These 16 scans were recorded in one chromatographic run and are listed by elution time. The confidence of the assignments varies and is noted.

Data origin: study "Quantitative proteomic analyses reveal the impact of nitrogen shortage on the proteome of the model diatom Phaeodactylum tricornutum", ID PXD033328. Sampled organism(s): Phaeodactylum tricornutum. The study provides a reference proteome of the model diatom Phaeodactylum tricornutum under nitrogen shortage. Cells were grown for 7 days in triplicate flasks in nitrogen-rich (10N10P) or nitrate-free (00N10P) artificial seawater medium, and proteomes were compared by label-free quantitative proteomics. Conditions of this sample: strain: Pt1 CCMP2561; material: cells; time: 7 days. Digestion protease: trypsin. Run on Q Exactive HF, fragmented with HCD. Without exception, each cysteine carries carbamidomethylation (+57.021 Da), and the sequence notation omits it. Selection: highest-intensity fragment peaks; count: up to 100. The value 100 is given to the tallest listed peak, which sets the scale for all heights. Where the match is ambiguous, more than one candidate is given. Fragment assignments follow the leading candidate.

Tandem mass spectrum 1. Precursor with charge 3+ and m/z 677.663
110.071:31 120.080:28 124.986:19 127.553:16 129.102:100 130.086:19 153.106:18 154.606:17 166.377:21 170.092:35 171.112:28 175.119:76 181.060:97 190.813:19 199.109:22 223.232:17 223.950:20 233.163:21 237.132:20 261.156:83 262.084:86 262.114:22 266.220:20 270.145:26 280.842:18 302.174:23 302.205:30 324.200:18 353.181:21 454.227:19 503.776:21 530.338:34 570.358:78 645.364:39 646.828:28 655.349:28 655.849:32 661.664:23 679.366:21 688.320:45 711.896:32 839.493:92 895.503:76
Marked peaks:
- immonium H, 110.071
- y1, 175.119
- b2, 262.084
- y8-NH3(2+), 503.776
- y4, 530.338
- y5, 645.364
- y11(2+), 655.349
- y11(2+)+i, 655.849
- y12(2+), 711.896
- y7, 895.503
Rank 1: NM[Oxidation]AEM[Oxidation]IGQTQHLDINKR [fairly confident]
PTMs: oxidation on M2 and oxidation on M5; Protein's organism: Phaeodactylum tricornutum; Order not shown by the fragments: N1-M2, A3-M5, G7-Q10, H11-L12, I14-K16

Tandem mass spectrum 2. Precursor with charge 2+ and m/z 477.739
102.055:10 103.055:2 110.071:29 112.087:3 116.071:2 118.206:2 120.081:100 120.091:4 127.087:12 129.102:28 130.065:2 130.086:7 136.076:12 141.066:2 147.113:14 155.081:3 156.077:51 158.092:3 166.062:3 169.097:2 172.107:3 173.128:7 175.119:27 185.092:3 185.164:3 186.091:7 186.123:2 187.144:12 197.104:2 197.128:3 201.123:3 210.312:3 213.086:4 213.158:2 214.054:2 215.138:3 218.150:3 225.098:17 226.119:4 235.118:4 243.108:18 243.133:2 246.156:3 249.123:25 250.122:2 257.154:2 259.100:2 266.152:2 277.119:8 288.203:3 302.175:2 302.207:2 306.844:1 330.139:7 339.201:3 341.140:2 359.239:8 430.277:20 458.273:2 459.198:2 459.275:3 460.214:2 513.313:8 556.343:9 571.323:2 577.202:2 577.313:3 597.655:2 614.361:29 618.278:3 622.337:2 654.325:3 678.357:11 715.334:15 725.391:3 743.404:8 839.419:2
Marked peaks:
- immonium E, 102.055
- immonium R-NH3, 112.087
- immonium F, 120.081
- y1-NH3, 158.092
- y1, 175.119
- a2, 249.123
- b2, 277.119
- y2, 288.203
- y3, 359.239
- y4, 430.277
- y5-CH4SO, 513.313
- y5, 577.313
- y6-CH4SO, 614.361
- y6, 678.357
- y7-CH4SO, 743.404
Rank 1: FETM[Oxidation]AALR [confident]
PTMs: oxidation on M4; Protein's organism: Phaeodactylum tricornutum; Order not shown by the fragments: F1-E2

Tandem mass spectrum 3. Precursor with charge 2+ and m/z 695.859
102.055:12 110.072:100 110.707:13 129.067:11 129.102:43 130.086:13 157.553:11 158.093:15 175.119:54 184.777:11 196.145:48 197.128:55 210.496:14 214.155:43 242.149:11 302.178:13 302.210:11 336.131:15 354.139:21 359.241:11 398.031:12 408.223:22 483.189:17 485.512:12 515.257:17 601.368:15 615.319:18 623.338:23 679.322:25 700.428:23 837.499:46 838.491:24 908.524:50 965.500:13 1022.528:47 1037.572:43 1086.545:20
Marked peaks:
- immonium E, 102.055
- immonium H, 110.072
- y1-NH3, 158.093
- y1, 175.119
- b3-H2O, 336.131
- b3, 354.139
- y3, 359.241
- b4, 483.189
- y5, 601.368
- y6, 700.428
- y7, 837.499
- y8, 908.524
- y9, 1037.572
Rank 1: DTHEAHVIEAIR [confident]
PTMs: none; Protein's organism: Phaeodactylum tricornutum; Order not shown by the fragments: D1-H3, I8-E9, A10-I11

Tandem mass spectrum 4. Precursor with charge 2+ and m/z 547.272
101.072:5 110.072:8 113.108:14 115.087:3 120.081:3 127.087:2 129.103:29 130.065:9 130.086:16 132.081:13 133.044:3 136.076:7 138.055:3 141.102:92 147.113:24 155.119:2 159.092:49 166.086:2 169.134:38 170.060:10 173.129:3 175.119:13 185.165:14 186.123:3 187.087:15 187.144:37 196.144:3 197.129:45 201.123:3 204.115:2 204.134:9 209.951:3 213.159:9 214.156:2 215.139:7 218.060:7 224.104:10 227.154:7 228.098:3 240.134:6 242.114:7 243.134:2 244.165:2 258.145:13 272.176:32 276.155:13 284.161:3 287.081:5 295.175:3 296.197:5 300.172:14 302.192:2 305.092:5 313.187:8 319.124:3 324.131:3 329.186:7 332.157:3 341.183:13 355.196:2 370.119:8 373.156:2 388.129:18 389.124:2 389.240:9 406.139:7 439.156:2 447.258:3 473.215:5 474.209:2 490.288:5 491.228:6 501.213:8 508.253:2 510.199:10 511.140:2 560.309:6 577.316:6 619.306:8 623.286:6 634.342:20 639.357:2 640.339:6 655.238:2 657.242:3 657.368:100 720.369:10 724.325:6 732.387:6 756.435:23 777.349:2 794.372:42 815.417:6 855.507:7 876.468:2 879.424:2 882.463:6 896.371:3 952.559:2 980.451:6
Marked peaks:
- y1-H2O, 129.103
- y1-NH3, 130.086
- immonium C(cam), 133.044
- y1, 147.113
- immonium W, 159.092
- y2-H2O, 258.145
- a2, 272.176
- y2, 276.155
- int. CGS-H2O, 287.081
- b2, 300.172
- int. CGS, 305.092
- y3, 389.240
- int. CGST, 406.139
- y4, 490.288
- y5, 577.316
- y6, 634.342
- y7-NH3, 777.349
- y7, 794.372
- y8, 980.451
Rank 1: IWCGSTIEK [confident]
PTMs: only the fixed ones; Protein's organism: Phaeodactylum tricornutum; Order not shown by the fragments: none
Likely co-fragmented peptide: IVM[Oxidation]LGDSGVGK (2+, m/z 546.29): y2 204.134, b2 213.159, y5 447.258, y7 619.306, y8 732.387, y9 879.424

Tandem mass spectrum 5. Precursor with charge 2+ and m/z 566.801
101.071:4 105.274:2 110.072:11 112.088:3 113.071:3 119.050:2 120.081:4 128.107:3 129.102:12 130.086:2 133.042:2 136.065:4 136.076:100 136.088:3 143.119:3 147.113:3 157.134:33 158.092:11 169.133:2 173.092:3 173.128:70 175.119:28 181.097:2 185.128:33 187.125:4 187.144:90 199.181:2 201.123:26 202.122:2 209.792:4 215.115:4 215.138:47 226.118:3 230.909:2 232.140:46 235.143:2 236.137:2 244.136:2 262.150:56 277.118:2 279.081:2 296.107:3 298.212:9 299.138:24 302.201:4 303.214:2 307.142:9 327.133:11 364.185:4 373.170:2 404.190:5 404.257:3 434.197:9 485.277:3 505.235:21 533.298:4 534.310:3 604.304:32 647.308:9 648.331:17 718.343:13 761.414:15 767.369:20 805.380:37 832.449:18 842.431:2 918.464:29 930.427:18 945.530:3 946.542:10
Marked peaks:
- immonium R-NH3, 112.088
- y1-NH3, 158.092
- y1, 175.119
- a2, 187.144
- b2, 215.138
- y2-H2O, 244.136
- y2, 262.150
- y4, 434.197
- y6, 647.308
- y7, 718.343
- y8, 805.380
- y9, 918.464
Rank 1: TLLSANVGDSR [confident]
PTMs: none; Protein's organism: Phaeodactylum tricornutum; Order not shown by the fragments: T1-L2, N6-V7, G8-D9
Likely co-fragmented peptide: SIYYVTGDGR (2+, m/z 565.78): b2 201.123, y2 232.140, b3 364.185, y4 404.190, y5 505.235, y6 604.304, y7 767.369, y8 930.427

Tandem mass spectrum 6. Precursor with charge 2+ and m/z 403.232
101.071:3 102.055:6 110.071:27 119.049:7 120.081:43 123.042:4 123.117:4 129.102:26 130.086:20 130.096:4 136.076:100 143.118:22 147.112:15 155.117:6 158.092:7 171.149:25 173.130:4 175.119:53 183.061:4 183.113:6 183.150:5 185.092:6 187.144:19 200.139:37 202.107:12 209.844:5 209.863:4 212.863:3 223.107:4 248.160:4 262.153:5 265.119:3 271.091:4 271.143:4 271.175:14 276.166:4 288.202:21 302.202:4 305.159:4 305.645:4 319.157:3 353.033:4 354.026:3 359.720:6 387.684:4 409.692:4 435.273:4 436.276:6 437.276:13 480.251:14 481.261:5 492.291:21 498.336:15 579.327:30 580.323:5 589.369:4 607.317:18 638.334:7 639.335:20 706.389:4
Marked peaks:
- immonium F, 120.081
- y1-NH3, 158.092
- a2, 171.149
- y1, 175.119
- y2-NH3, 271.175
- y2, 288.202
- y3, 435.273
- y4, 492.291
- y5, 607.317
- y6, 706.389
Rank 1: VVDGFIR [confident]
PTMs: none; Protein's organism: Phaeodactylum tricornutum; Order not shown by the fragments: none

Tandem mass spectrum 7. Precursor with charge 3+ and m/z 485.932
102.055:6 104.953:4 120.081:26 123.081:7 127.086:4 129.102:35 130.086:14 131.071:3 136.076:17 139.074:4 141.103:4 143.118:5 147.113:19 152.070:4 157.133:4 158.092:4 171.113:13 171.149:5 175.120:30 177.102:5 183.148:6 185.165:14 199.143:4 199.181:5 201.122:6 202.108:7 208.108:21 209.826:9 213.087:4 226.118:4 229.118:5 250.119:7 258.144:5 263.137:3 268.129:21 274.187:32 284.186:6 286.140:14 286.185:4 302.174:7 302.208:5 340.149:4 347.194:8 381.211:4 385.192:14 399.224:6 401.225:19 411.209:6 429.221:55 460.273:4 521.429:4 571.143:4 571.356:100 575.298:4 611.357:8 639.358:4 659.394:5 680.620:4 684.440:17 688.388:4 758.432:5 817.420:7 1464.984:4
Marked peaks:
- immonium E, 102.055
- y1-H2O, 129.102
- y1-NH3, 130.086
- y1, 147.113
- y2-H2O, 258.144
- y3, 347.194
- a4, 401.225
- b4-H2O, 411.209
- b4, 429.221
- y4, 460.273
- y5, 575.298
- b6, 639.358
- y6, 688.388
- y7, 817.420
Rank 1: RGNTPIELDIAEK [confident]
PTMs: none; Protein's organism: Phaeodactylum tricornutum; Order not shown by the fragments: R1-T4, P5-I6, A11-E12

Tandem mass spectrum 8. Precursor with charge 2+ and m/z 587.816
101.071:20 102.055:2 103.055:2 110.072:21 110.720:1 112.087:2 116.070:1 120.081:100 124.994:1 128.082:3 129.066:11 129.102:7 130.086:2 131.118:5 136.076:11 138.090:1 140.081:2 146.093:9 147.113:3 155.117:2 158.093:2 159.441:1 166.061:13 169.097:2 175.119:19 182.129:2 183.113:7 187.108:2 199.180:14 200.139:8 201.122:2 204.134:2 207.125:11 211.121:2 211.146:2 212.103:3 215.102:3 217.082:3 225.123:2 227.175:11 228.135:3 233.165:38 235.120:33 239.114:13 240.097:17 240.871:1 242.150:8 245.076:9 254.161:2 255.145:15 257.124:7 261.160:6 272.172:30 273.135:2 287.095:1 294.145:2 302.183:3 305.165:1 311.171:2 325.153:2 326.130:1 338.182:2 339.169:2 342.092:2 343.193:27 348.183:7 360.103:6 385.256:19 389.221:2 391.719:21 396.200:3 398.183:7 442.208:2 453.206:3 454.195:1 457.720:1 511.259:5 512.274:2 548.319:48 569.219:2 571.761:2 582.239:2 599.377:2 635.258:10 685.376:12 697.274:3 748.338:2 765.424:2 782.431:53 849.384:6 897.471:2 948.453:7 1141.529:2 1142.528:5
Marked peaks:
- immonium Q, 101.071
- immonium R-NH3, 112.087
- y1-NH3, 158.093
- y1, 175.119
- a2, 199.180
- b2, 227.175
- y5, 635.258
- y6, 748.338
- y7, 849.384
- y8, 948.453
Rank 1: LLVTLGQCDR [fairly confident]
PTMs: only the fixed ones; Protein's organism: Phaeodactylum tricornutum; Order not shown by the fragments: G6-D9
Likely co-fragmented peptide: FLQQVDEDPHYIPR (3+, m/z 586.29): b2 261.160, y2 272.172, y3 385.256, y4 548.319, y5 685.376, y6 782.431, y9 1141.529

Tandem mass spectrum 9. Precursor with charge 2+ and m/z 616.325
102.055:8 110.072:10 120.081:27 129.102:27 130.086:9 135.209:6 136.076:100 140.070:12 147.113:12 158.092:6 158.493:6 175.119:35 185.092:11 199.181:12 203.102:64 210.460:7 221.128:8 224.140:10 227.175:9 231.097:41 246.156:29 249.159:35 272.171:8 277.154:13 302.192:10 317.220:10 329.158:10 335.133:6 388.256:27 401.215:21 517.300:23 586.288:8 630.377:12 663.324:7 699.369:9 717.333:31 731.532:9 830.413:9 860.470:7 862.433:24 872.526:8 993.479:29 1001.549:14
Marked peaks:
- immonium E, 102.055
- y1-H2O, 129.102
- y1-NH3, 130.086
- y1, 147.113
- a2, 203.102
- b2, 231.097
- y3, 317.220
- y4, 388.256
- y5, 517.300
- y6, 630.377
- y8, 872.526
- y9, 1001.549
Rank 1: TEEELIEAGIK [confident]
PTMs: none; Protein's organism: Phaeodactylum tricornutum; Order not shown by the fragments: T1-E2, E4-L5, G9-I10

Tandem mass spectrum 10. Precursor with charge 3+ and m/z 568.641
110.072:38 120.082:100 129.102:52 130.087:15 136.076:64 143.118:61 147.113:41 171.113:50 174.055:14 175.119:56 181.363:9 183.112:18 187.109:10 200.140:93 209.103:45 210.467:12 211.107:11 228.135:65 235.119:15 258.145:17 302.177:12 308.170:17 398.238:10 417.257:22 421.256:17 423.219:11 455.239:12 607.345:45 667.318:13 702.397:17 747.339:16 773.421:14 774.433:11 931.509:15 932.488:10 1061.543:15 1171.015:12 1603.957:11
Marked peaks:
- immonium F, 120.082
- y1-H2O, 129.102
- y1-NH3, 130.087
- a2, 143.118
- y1, 147.113
- b2, 171.113
- b4, 398.238
- y3, 417.257
- y6, 702.397
- b7, 773.421
Rank 1: AVVQVFEGTAGIDNRK [fairly confident]
PTMs: none; Protein's organism: Phaeodactylum tricornutum; Order not shown by the fragments: A1-V2, V3-Q4, V5-E7, G8-A10, G11-D13, N14-R15

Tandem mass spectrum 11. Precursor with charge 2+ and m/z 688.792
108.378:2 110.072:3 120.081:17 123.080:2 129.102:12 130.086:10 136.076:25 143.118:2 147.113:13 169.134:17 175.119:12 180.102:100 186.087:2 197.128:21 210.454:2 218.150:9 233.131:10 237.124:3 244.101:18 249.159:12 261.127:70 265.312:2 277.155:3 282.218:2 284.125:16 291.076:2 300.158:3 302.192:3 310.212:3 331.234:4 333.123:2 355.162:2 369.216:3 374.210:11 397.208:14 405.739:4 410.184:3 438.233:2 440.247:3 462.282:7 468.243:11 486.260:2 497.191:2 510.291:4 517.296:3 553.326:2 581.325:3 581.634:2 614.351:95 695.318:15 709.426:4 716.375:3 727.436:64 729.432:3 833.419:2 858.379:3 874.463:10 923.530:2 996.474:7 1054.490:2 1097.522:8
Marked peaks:
- immonium F, 120.081
- y1-H2O, 129.102
- y1-NH3, 130.086
- immonium Y, 136.076
- y1, 147.113
- b2, 186.087
- y2-NH3, 277.155
- b3, 333.123
- y4, 438.233
- y6, 695.318
- y7, 858.379
Rank 1: ANM[Oxidation]WYPCGSFK [fairly confident]
PTMs: oxidation on M3; Protein's organism: Phaeodactylum tricornutum; Order not shown by the fragments: A1-N2, P6-C7, G8-F10

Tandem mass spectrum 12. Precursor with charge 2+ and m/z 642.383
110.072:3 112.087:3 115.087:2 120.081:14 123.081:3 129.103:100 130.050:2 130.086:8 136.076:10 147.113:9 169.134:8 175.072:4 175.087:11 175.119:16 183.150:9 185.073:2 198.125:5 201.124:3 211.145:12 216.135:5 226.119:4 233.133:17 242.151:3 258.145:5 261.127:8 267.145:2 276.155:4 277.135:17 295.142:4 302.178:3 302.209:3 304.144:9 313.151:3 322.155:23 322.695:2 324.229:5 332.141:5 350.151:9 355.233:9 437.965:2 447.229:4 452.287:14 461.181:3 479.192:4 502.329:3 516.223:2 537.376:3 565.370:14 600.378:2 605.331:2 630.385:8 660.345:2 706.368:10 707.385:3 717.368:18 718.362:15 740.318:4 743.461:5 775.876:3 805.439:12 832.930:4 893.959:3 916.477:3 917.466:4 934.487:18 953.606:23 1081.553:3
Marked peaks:
- y1-H2O, 129.103
- y1-NH3, 130.086
- y1, 147.113
- a2, 175.072
- y2-H2O, 258.145
- y2, 276.155
- b3-H2O, 313.151
- y4, 502.329
- y5, 630.385
- y6, 743.461
- y8, 953.606
Rank 1: DSKPLIQLLEK [fairly confident]
PTMs: none; Protein's organism: Phaeodactylum tricornutum; Order not shown by the fragments: D1-K3, P4-L5

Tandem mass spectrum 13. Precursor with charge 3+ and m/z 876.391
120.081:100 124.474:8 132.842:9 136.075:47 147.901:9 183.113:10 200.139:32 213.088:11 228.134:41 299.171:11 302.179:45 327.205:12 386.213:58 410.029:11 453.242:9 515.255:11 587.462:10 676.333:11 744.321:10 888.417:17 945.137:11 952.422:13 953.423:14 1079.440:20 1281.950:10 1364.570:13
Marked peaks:
- immonium F, 120.081
- immonium Y, 136.075
- a2, 200.139
- b2, 228.134
- b3, 299.171
- y4, 386.213
- y5, 515.255
- y7, 744.321
- y10, 1079.440
Rank 1: INAVTGTTYYFM[Oxidation]VAGYDNDEPGGR [fairly confident]
PTMs: oxidation on M12; Protein's organism: Phaeodactylum tricornutum; Order not shown by the fragments: I1-N2, V4-A14, G15-D17, N18-D19, P21-R24

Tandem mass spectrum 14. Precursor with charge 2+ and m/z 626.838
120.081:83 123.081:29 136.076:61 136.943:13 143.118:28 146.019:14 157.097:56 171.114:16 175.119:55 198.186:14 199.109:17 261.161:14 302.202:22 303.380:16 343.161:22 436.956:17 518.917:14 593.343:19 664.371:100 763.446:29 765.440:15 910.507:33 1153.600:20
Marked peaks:
- immonium F, 120.081
- int. VA-CO, 143.118
- b2, 157.097
- int. VA, 171.114
- y1, 175.119
- int. FI, 261.161
- b4, 343.161
- y5, 593.343
- y6, 664.371
- y7, 763.446
- y8, 910.507
- y11, 1153.600
Rank 1: VGADFVAASFIR [confident]
PTMs: none; Order not shown by the fragments: A3-D4, A8-I11

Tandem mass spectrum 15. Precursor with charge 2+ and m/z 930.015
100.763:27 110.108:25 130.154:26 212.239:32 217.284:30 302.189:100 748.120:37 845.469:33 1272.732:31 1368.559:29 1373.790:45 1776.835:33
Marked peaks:
- y8, 845.469
- y12, 1272.732
- y13, 1373.790
Rank 1: TLGDVTSLNITTLQAGVR [tentative]

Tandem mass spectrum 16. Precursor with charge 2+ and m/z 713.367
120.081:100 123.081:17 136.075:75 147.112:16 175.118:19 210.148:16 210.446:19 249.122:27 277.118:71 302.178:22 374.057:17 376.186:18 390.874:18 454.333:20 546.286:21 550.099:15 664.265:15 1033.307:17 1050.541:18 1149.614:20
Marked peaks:
- immonium F, 120.081
- immonium Y, 136.075
- y1, 175.118
- a2, 249.122
- b2, 277.118
- b3, 376.186
- y4, 546.286
- y8, 1050.541
- y9, 1149.614
Rank 1: FEVLYLDEELR [fairly confident]
PTMs: none; Protein's organism: Phaeodactylum tricornutum; Order not shown by the fragments: F1-E2, L4-D7, E8-L10